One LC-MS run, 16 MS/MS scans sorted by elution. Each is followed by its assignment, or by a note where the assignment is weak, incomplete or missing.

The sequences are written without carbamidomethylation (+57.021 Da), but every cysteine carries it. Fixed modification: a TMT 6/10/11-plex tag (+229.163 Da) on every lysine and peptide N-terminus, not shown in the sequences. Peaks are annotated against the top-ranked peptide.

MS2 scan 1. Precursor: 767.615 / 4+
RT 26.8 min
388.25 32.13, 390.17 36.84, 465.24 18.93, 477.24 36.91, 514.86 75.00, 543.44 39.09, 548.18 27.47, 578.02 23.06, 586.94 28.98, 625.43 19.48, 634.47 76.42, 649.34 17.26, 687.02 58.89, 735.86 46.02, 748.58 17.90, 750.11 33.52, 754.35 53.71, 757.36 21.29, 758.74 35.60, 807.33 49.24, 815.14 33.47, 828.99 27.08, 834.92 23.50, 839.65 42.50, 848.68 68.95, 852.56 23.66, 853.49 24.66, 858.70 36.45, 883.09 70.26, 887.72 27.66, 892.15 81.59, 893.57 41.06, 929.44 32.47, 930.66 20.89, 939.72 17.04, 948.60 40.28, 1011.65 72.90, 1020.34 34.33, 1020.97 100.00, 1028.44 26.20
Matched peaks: {"y21²⁺ or b18-H2O²⁺": 892.15, "y20²⁺": 848.68, "y9": 807.33, "y22²⁺": 948.60, "y5": 477.24, "y4": 390.17, "y24²⁺": 1020.34, "b16²⁺": 815.14, "b8": 929.44, "b2": 388.25, "b11²⁺": 586.94, "y6": 548.18, "b9": 1028.44, "b6": 757.36, "b8²⁺": 465.24, "y7": 649.34}
Best candidate: SAPSGQN(deam)GVGSLSGQADGSSGGATGTTASGTGR [85%]
Modifications: deamidation on N7
Share of listed intensity explained: 37%

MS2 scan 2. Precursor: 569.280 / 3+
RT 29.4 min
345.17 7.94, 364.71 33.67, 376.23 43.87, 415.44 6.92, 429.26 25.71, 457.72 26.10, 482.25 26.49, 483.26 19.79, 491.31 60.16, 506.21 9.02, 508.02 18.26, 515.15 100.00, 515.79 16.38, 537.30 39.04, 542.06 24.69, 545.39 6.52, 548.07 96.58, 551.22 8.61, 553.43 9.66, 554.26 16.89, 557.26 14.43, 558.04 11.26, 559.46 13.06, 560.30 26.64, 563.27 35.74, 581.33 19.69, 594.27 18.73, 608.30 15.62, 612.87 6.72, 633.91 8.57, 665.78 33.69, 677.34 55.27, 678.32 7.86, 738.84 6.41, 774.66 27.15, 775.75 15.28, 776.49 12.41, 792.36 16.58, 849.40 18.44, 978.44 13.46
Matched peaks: {"b7²⁺": 515.15, "y2": 491.31, "y3": 677.34, "y1": 376.23, "b9²⁺": 665.78, "b4²⁺": 364.71, "b2": 482.25, "b6²⁺": 457.72, "b5²⁺": 429.26, "b3": 581.33, "y5": 849.40, "y7-H2O²⁺": 554.26, "y4": 792.36, "b8²⁺": 608.30, "y6": 978.44, "b7-H2O²⁺": 506.21, "b1": 345.17, "y3 isotope": 678.32, "y8²⁺": 612.87}
Best candidate: N(deam)HVM(ox)EGDWDK [99%]
Modifications: deamidation on N1 and oxidation on M4
Share of listed intensity explained: 55%
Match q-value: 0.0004

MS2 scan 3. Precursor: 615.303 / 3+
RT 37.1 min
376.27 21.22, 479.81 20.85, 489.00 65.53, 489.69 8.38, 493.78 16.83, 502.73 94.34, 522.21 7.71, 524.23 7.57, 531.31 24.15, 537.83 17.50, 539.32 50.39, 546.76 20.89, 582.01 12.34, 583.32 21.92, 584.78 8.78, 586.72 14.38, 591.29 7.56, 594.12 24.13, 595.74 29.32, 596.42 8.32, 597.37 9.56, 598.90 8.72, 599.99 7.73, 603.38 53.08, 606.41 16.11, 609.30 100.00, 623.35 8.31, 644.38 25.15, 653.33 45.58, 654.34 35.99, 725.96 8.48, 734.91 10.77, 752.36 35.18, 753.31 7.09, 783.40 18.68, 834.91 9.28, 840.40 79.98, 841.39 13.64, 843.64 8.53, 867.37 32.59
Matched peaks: {"precursor-H2O³⁺": 609.30, "b6²⁺": 502.73, "y5": 840.40, "y6²⁺": 489.00, "y2": 539.32, "b9²⁺": 653.33, "y3": 654.34, "b4": 752.36, "b5": 867.37, "b8²⁺": 595.74, "b9-H2O²⁺": 644.38, "b7²⁺": 531.31, "y1": 376.27, "y7²⁺": 546.76, "y4": 783.40, "b6-H2O²⁺": 493.78, "b8-H2O²⁺": 586.72, "y5 isotope": 841.39, "b10²⁺": 734.91, "b10-H2O²⁺": 725.96, "b3": 623.35, "b2": 524.23, "b4 isotope": 753.31}
Best candidate: YMVEN(deam)HGEDYK [98%]
Modifications: deamidation on N5
Share of listed intensity explained: 75%
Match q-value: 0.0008

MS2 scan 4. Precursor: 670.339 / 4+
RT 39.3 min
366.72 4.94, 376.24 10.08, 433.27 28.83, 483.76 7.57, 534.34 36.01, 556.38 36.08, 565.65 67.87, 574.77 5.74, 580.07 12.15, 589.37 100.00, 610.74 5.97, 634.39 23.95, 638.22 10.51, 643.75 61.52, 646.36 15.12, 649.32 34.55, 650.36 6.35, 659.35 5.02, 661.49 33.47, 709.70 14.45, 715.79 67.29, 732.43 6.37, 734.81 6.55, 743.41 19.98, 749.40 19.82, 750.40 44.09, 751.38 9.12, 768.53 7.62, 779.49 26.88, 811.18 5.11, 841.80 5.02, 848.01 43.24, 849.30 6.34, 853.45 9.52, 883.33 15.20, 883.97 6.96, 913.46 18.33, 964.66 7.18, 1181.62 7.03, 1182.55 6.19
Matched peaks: {"y7²⁺": 534.34, "y2": 433.27, "y9²⁺": 634.39, "b12²⁺ or y18³⁺": 749.40, "b15-H2O²⁺ or b15-NH3²⁺": 883.33, "y3": 580.07, "y1": 376.24, "y11-H2O²⁺": 732.43}
Best candidate: DSLGTYSSRDVSLGDWEFGK via the M+1 peak [75%]

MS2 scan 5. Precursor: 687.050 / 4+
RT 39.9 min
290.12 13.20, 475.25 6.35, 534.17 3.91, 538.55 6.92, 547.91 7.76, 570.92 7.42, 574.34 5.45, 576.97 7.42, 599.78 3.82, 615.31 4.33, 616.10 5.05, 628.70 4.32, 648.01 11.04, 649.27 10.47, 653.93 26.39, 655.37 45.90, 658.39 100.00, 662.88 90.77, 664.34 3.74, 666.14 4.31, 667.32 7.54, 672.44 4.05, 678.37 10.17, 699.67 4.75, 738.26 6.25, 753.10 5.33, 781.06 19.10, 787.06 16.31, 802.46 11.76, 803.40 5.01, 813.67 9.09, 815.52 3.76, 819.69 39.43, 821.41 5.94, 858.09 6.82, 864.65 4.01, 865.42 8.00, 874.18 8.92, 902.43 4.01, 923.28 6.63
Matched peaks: {"precursor-H3PO4⁴⁺": 662.88, "b19³⁺": 819.69, "y17-H3PO4³⁺": 653.93, "b18³⁺": 781.06, "b19-H3PO4³⁺": 787.06, "y2": 290.12, "b5": 802.46, "y5": 649.27, "y11²⁺": 678.37, "y15-H3PO4²⁺": 874.18, "b2": 475.25, "b3": 574.34, "b5 isotope": 803.40, "b13²⁺": 864.65, "y4": 534.17, "y13²⁺": 815.52}
Best candidate: NMVDLVNTHHLHSSS(ph)DDEDDR [40%] / NMVDLVNTHHLHSS(ph)SDDEDDR [25%] / NMVDLVNTHHLHS(ph)SSDDEDDR [20%]
Localization is not certain.

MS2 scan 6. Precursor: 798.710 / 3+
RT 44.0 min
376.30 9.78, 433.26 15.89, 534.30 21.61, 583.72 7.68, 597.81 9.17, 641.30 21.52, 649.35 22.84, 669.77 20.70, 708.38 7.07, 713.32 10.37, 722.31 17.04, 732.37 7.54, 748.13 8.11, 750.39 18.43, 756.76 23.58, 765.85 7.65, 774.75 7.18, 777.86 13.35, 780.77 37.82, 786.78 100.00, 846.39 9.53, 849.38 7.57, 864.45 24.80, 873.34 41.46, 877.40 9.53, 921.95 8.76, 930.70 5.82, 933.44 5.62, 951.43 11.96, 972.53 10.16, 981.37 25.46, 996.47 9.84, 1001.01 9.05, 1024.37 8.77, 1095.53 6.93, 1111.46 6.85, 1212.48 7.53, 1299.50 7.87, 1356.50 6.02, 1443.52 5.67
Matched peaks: {"b15²⁺": 873.34, "b17²⁺": 981.37, "y6": 864.45, "b13-H2O²⁺": 756.76, "y4": 649.35, "y3": 534.30, "b10-H2O²⁺": 641.30, "b11-H2O²⁺": 669.77, "y5": 750.39, "b12²⁺": 722.31, "y2": 433.26, "y7": 951.43, "b12-H2O²⁺": 713.32, "b17-H2O²⁺": 972.53, "b7": 996.47, "y1": 376.30, "y6-H2O": 846.39, "b9-H2O²⁺": 597.81, "b18-H2O²⁺": 1001.01, "b16-H2O²⁺": 921.95, "b10": 1299.50, "b13²⁺": 765.85, "b6": 849.38, "y5-H2O": 732.37, "b9": 1212.48, "y9": 1095.53, "b8": 1111.46, "b11": 1356.50, "b12": 1443.52, "y7-H2O": 933.44}
Best candidate: SCSGVEFS(fo)TSGSSNTDTGK [40%] / S(fo)CSGVEFSTSGSSNTDTGK [20%] / SCS(fo)GVEFSTSGSSNTDTGK [20%]
Localization is not certain.

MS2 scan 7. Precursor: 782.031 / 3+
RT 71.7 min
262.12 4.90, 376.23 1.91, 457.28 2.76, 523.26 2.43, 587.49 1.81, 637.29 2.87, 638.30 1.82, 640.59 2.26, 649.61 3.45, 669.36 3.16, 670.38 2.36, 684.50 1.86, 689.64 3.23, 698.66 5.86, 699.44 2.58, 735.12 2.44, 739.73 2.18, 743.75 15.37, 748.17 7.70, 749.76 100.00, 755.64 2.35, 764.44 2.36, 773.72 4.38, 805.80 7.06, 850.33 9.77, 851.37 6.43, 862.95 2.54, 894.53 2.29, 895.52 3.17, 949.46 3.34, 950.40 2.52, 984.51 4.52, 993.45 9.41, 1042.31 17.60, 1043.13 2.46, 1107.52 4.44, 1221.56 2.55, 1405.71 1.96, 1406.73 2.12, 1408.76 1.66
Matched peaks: {"precursor-H3PO4³⁺": 749.76, "b16²⁺": 1042.31, "y7": 850.33, "b16-H3PO4²⁺": 993.45, "y7 isotope": 851.37, "y2": 262.12, "b15²⁺": 984.51, "b10-H3PO4²⁺": 649.61, "y8": 949.46, "b4-H2O": 637.29, "y8 isotope": 950.40, "b3-H2O": 523.26}
Best candidate: HSSNPPLES(ph)HVGWVMDSR [55%] / HS(ph)SNPPLESHVGWVMDSR [10%] / HSS(ph)NPPLESHVGWVMDSR [10%]
Localization is not certain.

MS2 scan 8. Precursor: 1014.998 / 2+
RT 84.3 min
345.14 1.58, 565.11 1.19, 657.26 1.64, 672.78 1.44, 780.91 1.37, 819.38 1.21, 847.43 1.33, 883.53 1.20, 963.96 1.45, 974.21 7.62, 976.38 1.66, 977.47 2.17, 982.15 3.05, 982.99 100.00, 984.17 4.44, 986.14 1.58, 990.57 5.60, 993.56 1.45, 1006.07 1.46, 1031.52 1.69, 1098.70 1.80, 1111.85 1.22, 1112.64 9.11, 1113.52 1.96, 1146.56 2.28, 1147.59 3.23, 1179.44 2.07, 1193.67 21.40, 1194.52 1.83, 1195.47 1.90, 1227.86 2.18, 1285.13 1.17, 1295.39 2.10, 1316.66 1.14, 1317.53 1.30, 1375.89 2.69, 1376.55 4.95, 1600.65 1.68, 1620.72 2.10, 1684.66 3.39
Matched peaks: {"b10-NH3": 1193.67, "y11": 1146.56, "b10-NH3 isotope": 1194.52}
Best candidate: DGYM(ox)GIGLSAQGVNMNR via the M+1 peak [65%]

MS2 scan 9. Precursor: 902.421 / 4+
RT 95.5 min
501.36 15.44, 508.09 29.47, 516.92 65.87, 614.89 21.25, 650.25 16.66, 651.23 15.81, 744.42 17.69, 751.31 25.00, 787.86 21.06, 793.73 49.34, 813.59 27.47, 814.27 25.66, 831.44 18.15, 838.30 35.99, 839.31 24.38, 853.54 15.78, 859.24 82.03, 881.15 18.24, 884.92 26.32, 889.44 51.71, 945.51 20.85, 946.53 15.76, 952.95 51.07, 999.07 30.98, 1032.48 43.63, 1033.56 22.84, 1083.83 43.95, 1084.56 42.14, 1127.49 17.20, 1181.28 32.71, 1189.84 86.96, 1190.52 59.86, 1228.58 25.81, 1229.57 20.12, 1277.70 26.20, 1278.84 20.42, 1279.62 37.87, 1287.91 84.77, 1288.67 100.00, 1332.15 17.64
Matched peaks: {"y22²⁺": 1189.84, "y24²⁺": 1287.91, "y22³⁺": 793.73, "b19²⁺": 1083.83, "b8": 1032.48, "y7": 838.30, "b10": 1228.58, "b6-NH3": 814.27, "y6": 751.31, "y7 isotope": 839.31, "b8 isotope": 1033.56, "b10²⁺": 614.89, "b7": 945.51, "b10 isotope": 1229.57, "b6": 831.44, "b5": 744.42, "b20²⁺": 1127.49, "y5": 650.25, "y16-H2O²⁺": 853.54, "b7 isotope": 946.53, "b3": 501.36}
Best candidate: GTLENSNSPVPEFSHGIGISNADSQSTCDAER via the M+1 peak [45%] / GTLENSNSPVPEFSHGIGISN(deam)ADSQSTCDAER [10%] / GTLENSN(deam)SPVPEFSHGIGISNADSQSTCDAER [5%]

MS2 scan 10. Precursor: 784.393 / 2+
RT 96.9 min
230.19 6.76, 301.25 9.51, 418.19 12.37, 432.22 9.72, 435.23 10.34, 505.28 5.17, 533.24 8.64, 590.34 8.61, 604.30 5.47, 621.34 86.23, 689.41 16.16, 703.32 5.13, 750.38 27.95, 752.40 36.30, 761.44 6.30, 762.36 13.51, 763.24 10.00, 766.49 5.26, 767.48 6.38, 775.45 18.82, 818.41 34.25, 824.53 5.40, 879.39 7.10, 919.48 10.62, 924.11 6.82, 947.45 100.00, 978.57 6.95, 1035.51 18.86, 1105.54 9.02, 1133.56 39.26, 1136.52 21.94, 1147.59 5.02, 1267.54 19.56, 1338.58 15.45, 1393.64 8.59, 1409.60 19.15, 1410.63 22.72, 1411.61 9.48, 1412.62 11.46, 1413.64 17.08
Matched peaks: {"b7": 947.45, "y4": 621.34, "b8": 1133.56, "b6": 818.41, "y5": 750.38, "y9": 1136.52, "y10": 1267.54, "y8": 1035.51, "precursor-H2O²⁺": 775.45, "b5": 689.41, "y3-NH3": 418.19, "a7": 919.48, "y3": 435.23, "b2": 432.22, "b1": 301.25, "a8": 1105.54, "b3": 533.24, "b4": 590.34, "b10": 1393.64, "y6": 879.39, "y7": 978.57, "y4-NH3": 604.30, "a3": 505.28}
Best candidate: AMTGVEQ(deam)WPYR [99%]
Modifications: deamidation on Q7
Share of listed intensity explained: 71%
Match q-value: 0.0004

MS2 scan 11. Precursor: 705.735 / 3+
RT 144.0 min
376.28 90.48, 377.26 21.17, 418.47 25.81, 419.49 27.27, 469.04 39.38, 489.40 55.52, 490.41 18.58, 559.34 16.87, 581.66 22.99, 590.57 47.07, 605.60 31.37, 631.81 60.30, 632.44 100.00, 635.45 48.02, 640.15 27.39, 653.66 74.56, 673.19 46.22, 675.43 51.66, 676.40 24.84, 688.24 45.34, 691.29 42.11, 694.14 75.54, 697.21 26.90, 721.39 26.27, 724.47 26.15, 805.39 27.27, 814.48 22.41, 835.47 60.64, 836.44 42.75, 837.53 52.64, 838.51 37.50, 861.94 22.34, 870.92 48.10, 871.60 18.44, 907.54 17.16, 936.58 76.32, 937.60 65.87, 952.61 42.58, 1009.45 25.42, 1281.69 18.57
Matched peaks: {"y1": 376.28, "b7": 936.58, "y5": 835.47, "y2": 489.40, "b6": 837.53, "y4": 675.43, "b15²⁺": 870.92, "y9²⁺": 590.57, "b10²⁺": 605.60, "y10²⁺": 640.15, "b6²⁺": 419.49, "b14-H2O²⁺ or b14-NH3²⁺": 805.39, "b12²⁺": 721.39, "b5": 724.47, "y5²⁺": 418.47, "y4 isotope": 676.40, "b15-H2O²⁺ or b15-NH3²⁺": 861.94, "y1 isotope": 377.26, "y2 isotope": 490.41}
Best candidate: PGNILLVDGTACGEIK [90%]
Modifications: only the fixed ones
Share of listed intensity explained: 46%
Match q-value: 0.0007

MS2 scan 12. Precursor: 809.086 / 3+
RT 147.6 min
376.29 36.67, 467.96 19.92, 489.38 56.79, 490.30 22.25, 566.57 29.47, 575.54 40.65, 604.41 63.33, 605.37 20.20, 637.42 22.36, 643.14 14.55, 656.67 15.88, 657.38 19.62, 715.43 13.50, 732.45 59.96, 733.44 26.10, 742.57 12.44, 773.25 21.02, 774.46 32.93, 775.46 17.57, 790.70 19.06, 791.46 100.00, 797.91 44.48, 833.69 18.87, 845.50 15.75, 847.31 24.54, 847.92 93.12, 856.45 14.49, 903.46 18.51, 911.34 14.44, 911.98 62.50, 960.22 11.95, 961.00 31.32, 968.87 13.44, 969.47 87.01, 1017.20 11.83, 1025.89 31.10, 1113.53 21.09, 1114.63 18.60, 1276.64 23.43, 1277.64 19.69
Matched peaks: {"y3": 604.41, "y4": 732.45, "y2": 489.38, "b7²⁺": 575.54, "y1": 376.29, "b4": 774.46, "b15²⁺": 1025.89, "y4 isotope": 733.44, "b12²⁺": 847.31, "y9": 1276.64, "b3": 637.42, "y8": 1113.53, "y3 isotope": 605.37, "b5²⁺": 467.96, "y9 isotope": 1277.64, "b11²⁺": 790.70, "y8 isotope": 1114.63, "b4 isotope": 775.46, "b8²⁺": 656.67, "y5": 845.50, "b13²⁺": 911.34, "y4-NH3": 715.43, "b14²⁺ or y14²⁺": 968.87, "b10²⁺": 742.57}
Best candidate: LFFHCSQYNGN(-nh3)LQDLK [45%] / LFFHCSQYN(-nh3)GNLQDLK [30%]
Localization is not certain.

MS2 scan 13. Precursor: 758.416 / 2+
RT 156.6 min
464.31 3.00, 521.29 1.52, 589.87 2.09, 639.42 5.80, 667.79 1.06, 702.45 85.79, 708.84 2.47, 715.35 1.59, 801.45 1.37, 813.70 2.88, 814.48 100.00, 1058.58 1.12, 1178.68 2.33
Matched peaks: {"b6": 814.48, "y7": 702.45, "b10": 1178.68, "b5": 715.35, "y8": 801.45}
Best candidate: GEEVAVPPGLVGY [90%]
Modifications: only the fixed ones
Share of listed intensity explained: 91%
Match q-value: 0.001

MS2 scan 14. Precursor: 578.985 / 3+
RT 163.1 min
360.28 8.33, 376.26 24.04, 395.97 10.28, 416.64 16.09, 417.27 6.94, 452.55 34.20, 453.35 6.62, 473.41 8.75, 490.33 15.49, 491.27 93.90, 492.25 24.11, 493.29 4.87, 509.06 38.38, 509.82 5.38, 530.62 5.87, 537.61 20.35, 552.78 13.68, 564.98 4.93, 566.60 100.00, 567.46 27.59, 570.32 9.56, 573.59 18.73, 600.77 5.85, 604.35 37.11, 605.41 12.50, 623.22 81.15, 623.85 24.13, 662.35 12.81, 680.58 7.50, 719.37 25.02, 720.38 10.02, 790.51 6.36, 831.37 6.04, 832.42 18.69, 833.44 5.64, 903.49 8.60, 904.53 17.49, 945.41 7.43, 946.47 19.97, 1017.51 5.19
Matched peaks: {"b9²⁺": 566.60, "b8²⁺": 509.06, "y3": 604.35, "y6²⁺": 452.55, "y4": 719.37, "b10²⁺": 623.85, "y1": 376.26, "b6": 832.42, "b6²⁺": 416.64, "y8²⁺": 552.78, "y3 isotope": 605.41, "y5²⁺": 395.97, "y4 isotope": 720.38, "b7²⁺": 473.41, "y6": 903.49, "y4²⁺": 360.28, "b11²⁺": 680.58, "b7": 945.41, "y5": 790.51, "b6 isotope": 833.44}
Best candidate: AMEAAQ(deam)LADDLK [90%]
Modifications: deamidation on Q6
Share of listed intensity explained: 51%
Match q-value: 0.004

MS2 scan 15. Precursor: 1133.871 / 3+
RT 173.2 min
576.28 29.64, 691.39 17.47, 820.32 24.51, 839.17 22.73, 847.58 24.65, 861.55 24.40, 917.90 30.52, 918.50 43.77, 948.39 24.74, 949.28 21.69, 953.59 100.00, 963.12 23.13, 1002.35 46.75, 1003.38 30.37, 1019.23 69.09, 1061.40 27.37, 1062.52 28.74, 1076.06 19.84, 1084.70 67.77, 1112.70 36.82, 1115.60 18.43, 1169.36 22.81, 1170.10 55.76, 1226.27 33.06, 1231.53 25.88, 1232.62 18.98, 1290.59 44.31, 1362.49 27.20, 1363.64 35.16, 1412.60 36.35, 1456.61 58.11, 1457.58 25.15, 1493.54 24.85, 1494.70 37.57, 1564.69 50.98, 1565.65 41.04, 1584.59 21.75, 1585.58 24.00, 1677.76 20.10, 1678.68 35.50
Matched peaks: {"b16²⁺": 953.59, "b17²⁺": 1019.23, "b18²⁺": 1084.70, "b12": 1456.61, "y13": 1564.69, "b8": 1002.35, "b22²⁺": 1290.59, "y13 isotope": 1565.65, "b24²⁺": 1412.60, "b21²⁺": 1226.27, "b15²⁺": 917.90, "b8 isotope": 1003.38, "y4": 576.28, "y8": 1061.40, "y11": 1362.49, "y10": 1231.53, "b12 isotope": 1457.58, "y12": 1493.54, "y7": 948.39, "y6": 820.32, "b14²⁺": 861.55, "b13 isotope": 1585.58, "y16-H2O²⁺": 963.12, "b20²⁺": 1169.36, "y14²⁺": 839.17, "b13": 1584.59, "y14": 1677.76, "y10 isotope": 1232.62, "y5": 691.39}
Best candidate: GEGESANQPEIDQHLAMMVALQEDIQCR via the M+1 peak [40%] / GEGESANQPEIDQHLAMMVALQ(deam)EDIQCR [35%] / GEGESAN(deam)QPEIDQHLAMMVALQEDIQCR [5%]

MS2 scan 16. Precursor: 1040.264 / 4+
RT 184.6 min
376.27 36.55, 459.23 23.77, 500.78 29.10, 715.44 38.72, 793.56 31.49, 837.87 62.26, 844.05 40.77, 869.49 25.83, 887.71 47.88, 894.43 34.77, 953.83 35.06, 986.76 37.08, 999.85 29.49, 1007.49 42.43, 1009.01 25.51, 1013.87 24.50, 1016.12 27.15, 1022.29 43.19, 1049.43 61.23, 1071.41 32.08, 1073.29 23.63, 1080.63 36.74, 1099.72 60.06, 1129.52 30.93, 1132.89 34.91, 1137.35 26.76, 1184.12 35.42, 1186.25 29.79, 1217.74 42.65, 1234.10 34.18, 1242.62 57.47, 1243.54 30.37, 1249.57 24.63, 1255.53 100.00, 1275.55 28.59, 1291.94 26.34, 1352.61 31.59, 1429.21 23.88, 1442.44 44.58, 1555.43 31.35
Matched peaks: {"b17²⁺": 1099.72, "b13²⁺": 887.71, "b12²⁺": 844.05, "b15²⁺": 986.76, "y1": 376.27, "b21²⁺": 1352.61, "b11²⁺": 793.56}
Best candidate: QDWSEHEIAMETSPTIIYQDVSSESQSATSTIK via the M+1 peak [60%] / LHREFHHGPDPTDTAPGEQAQDVASSPPESSFQK [5%]
Different peptides fit this precursor.

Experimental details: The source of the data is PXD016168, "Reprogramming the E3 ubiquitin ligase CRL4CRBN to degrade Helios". The sample comes from Homo sapiens. The sample was digested using trypsin. Setup: Orbitrap Fusion Lumos, CID. Fragment tolerance: 0.5 m/z.